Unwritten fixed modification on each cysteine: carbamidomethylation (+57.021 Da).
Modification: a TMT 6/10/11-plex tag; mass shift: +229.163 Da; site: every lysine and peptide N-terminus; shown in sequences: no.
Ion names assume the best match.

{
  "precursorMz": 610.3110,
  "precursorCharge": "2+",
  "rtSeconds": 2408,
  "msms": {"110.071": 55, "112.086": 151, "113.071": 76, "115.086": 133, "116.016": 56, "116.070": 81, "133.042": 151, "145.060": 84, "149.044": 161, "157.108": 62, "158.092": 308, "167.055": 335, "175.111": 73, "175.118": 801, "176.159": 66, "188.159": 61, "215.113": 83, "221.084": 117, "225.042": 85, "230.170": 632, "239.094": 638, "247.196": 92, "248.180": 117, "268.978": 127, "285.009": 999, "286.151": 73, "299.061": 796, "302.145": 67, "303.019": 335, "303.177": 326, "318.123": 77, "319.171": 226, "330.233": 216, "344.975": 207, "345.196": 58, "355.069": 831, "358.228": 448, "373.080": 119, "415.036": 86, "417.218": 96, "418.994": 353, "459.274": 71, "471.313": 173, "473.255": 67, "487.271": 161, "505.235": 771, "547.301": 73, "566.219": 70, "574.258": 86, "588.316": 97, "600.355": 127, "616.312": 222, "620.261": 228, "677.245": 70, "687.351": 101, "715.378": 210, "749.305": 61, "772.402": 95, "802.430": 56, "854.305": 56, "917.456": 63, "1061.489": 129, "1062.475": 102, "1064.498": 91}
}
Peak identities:
- y1+ +R, 175.12
- y3+ +SG, 319.17
- y5+ +GE, 505.24
- y6+ +N[Deamidated], 620.26
- y7+ +E, 749.31
- b1+ +Q, 358.23
- b2+ +I, 471.31
- b3+ +E, 600.36
- b4+ +N[Deamidated], 715.38
- b5+ +G, 772.40
- y1-H2O+, 157.11
- y1-NH3+, 158.09
- y2-NH3+, 215.11
- y3-NH3+, 302.15
- a1+, 330.23
- imm(R-NH3), 112.09
- intact tag, 230.17
Peptide: QIEN[Deamidated]GESGR
Assignment confidence: 99%
Other contenders: none in contention
Modifications: deamidation on N4
Formula: C46[13C]4H83N14[15N]O20
Error: +2.5 ppm
Explained intensity: 36%
Protein: Ubiquitin carboxyl-terminal hydrolase 11 (USP11, P51784)
Position in protein: 84-92
Protein's organism: Homo sapiens
Neutral mass: 1218.607 Da

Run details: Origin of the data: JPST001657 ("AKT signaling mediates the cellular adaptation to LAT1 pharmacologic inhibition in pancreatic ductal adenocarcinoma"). The analysed material came from Homo sapiens. Sample conditions: strain: MIA PaCa-2; material: cells. Cleaved with trypsin. Instrument: Q Exactive.